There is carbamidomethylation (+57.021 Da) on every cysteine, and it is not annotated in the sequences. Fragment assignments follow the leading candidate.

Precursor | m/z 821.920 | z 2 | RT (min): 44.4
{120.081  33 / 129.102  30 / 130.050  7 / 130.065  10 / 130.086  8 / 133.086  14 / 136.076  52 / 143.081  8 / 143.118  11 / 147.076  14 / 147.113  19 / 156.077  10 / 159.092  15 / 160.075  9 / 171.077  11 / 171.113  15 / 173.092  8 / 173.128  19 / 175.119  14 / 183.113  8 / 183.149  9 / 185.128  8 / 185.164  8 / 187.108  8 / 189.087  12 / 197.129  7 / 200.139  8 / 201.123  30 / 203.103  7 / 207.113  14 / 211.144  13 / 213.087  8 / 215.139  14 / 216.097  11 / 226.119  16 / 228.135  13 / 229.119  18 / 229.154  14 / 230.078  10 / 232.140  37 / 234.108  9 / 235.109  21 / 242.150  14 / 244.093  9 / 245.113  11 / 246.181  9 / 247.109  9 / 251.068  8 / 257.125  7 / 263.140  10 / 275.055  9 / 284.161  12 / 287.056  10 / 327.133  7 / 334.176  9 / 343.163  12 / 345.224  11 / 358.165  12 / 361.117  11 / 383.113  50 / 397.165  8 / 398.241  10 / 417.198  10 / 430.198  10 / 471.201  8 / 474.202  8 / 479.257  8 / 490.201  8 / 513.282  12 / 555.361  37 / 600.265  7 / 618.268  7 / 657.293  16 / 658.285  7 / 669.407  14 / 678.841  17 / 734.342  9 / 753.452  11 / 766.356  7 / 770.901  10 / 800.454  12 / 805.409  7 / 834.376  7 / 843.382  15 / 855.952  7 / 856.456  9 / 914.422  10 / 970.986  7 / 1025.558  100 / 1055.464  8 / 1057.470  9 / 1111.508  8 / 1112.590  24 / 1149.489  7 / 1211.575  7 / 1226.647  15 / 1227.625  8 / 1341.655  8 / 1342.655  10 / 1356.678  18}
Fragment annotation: 175.119 [y(1)], 232.140 [y(2)], 345.224 [y(3)], 555.361 [y(5)], 669.407 [y(6)], 1025.558 [y(9)], 513.282 [y(9)++], 1112.590 [y(10)], 1341.655 [y(12)], 189.087 [b(2)], 417.198 [b(4)], 618.268 [b(6)], 843.382 [b(8)], 171.077 [b(2)-H2O], 284.161 [b(3)-H2O], 600.265 [b(6)-H2O], 343.163 [LDN internal], 471.201 [PQMN internal], 1342.655 [y(12) M+1]
Putative peptide: TSLDNSPQMNPIIGR
Confidence: high, 90%
Modified residues: none
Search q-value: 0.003
Residues whose order the peaks leave open: T1-S2, P7-Q8, P11-I12

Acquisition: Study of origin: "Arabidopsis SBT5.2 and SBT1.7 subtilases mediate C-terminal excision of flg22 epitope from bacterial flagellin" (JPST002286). Conditions of this sample: organism: Arabidopsis thaliana; strain: Columbia; material: leaf apoplastic fluid; genotype: wild type; extract: Lys-C/trypsin digest. The peptides come from proteins digested with trypsin. Run on Q Exactive, fragmented with HCD.